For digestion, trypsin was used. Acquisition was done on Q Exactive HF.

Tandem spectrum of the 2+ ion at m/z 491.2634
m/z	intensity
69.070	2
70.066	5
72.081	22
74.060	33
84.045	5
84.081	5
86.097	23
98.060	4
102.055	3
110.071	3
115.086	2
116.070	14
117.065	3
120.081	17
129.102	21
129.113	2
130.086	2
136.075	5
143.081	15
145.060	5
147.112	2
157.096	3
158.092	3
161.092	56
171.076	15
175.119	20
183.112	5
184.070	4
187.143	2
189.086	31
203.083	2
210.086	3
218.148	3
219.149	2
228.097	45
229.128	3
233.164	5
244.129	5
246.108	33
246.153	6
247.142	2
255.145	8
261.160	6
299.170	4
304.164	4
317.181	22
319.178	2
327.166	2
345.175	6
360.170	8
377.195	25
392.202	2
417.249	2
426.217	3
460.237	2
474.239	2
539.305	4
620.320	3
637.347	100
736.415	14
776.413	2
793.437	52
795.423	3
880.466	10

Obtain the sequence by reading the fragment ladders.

Charge 2+ and m/z 491.2634 put the neutral mass of the precursor at 980.512 Da.

y-ion series, C-terminus onward, starting at 19.018 (water plus a proton):
y1 175.119: +156.101 = R
y2 246.153: +71.034 = A
y3 377.195: +131.042 = M
y5 637.347: +260.152 = maybe F + L/I; order not shown
y6 736.415: +99.068 = V
y7 793.437: +57.022 = G
y8 880.466: +87.029 = S
Final y -> MH+: 101.05 = T

b series, read from the N-terminus, starting from a proton (1.007):
b2 189.086: +188.079 = maybe G + M, or S + T; order not shown
b3 246.108: +57.022 = G
b4 345.175: +99.067 = V

Partial sequence: TSGV{260.152}MAR.

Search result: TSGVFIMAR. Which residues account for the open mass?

FI accounts for the 260.152 gap (calc. 260.152).
Calculated mass 980.511 Da; observed 980.512 Da.

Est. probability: 99%
Peak identities: 72.081 immonium V, 74.060 a1, 86.097 immonium L/I, 117.065 SG-CO internal, 120.081 immonium F, 129.102 GV-CO internal, 129.113 immonium R, 145.060 SG internal, 157.096 GV internal, 158.092 y1-NH3, 161.092 a2, 171.076 b2-H2O, 175.119 y1, 189.086 b2, 203.083 MA internal, 219.149 VF-CO internal, 228.097 b3-H2O, 229.128 y2-NH3, 233.164 FI-CO internal, 244.129 SGV internal, 246.108 b3, 246.153 y2, 247.142 VF internal, 261.160 FI internal, 304.164 GVF internal, 317.181 a4, 319.178 y5++, 327.166 b4-H2O, 345.175 b4, 360.170 y3-NH3, 377.195 y3, 392.202 FIM internal, 417.249 GVFI internal, 620.320 y5-NH3, 637.347 y5, 736.415 y6, 776.413 y7-NH3, 793.437 y7, 880.466 y8